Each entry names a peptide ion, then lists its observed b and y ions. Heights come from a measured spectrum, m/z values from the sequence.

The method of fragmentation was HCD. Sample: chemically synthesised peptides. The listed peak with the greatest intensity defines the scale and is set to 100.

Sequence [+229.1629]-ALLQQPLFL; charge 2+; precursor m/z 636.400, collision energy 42
132.102/2 (y1)
279.170/21 (y2)
301.207/23 (b1)
392.254/5 (y3)
414.291/83 (b2)
489.307/2 (y4)
527.375/100 (b3)
655.434/80 (b4)
783.493/68 (b5)
880.545/1 (b6)
993.629/2 (b7)

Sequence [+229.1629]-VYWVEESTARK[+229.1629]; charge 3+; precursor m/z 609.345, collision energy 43
266.692/3 (y2^2)
302.211/8 (y3^2)
329.239/98 (b1)
352.734/7 (y4^2)
376.276/90 (y1)
396.250/38 (y5^2)
460.772/35 (y6^2)
492.302/100 (b2)
525.293/6 (y7^2)
574.827/11 (y8^2)
603.414/3 (y3)
667.867/25 (y9^2)
678.381/78 (b3)
725.880/2 (b10^2)
749.399/35 (y10^2)
777.450/34 (b4)
791.494/9 (y5)
906.492/23 (b5)
920.536/8 (y6)
1035.535/8 (b6)
1049.579/18 (y7)
1148.647/18 (y8)
1334.727/7 (y9)
1497.790/6 (y10)

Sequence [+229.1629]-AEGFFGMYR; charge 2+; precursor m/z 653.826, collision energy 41
175.119/100 (y1)
301.207/25 (b1)
338.182/8 (y2)
430.250/20 (b2)
469.223/2 (y3)
487.271/32 (b3)
526.244/10 (y4)
634.340/60 (b4)
673.313/9 (y5)
781.408/24 (b5)
820.381/4 (y6)
838.430/68 (b6)
877.403/28 (y7)
969.470/11 (b7)
1006.445/12 (y8)

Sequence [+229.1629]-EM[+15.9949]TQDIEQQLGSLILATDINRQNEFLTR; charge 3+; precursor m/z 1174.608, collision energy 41
175.119/85 (y1)
276.167/19 (y2)
359.213/100 (b1)
389.251/11 (y3)
506.248/15 (b2)
532.286/6 (y8^2)
536.319/53 (y4)
589.307/6 (y9^2)
607.296/8 (b3)
645.849/98 (y10^2)
665.362/10 (y5)
703.363/11 (y11^2)
735.354/10 (b4)
753.887/5 (y12^2)
779.405/15 (y6)
789.405/10 (y13^2)
845.947/5 (y14^2)
850.381/42 (b5)
902.489/10 (y15^2)
907.463/18 (y7)
959.031/6 (y16^2)
963.465/24 (b6)
1002.547/5 (y17^2)
1087.600/5 (y19^2)
1092.508/16 (b7)
1215.659/10 (y21^2)
1220.567/10 (b8)
1280.180/5 (y22^2)
1290.691/15 (y10)
1336.722/18 (y23^2)

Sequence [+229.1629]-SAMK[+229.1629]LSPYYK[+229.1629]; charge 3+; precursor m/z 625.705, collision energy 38
317.202/21 (b1)
376.276/52 (y1)
388.239/22 (b2)
400.231/8 (y4^2)
438.772/45 (b4^2)
495.315/62 (b5^2)
519.280/15 (b3)
538.831/100 (b6^2)
539.339/94 (y2)
587.357/3 (b7^2)
668.889/25 (b8^2)
678.918/8 (y7^2)
702.402/22 (y3)
744.438/13 (y8^2)
750.420/14 (b9^2)
779.957/11 (y9^2)
799.455/94 (y4)
876.538/12 (b4)
886.487/50 (y5)
989.622/5 (b5)
999.571/15 (y6)
1076.654/13 (b6)
1336.770/4 (b8)

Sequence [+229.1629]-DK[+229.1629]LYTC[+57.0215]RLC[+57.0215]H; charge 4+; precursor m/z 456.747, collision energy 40
156.077/100 (y1)
316.107/9 (y2)
345.197/23 (b1)
351.731/33 (b2^2)
408.273/41 (b3^2)
423.689/2 (y6^2)
429.191/4 (y3)
465.932/32 (b7^3)
489.805/22 (b4^2)
503.627/7 (b8^3)
540.329/9 (b5^2)
556.970/7 (b9^3)
585.293/2 (y4)
620.344/10 (b6^2)
698.395/3 (b7^2)
745.323/4 (y5)
846.371/8 (y6)
1009.434/5 (y7)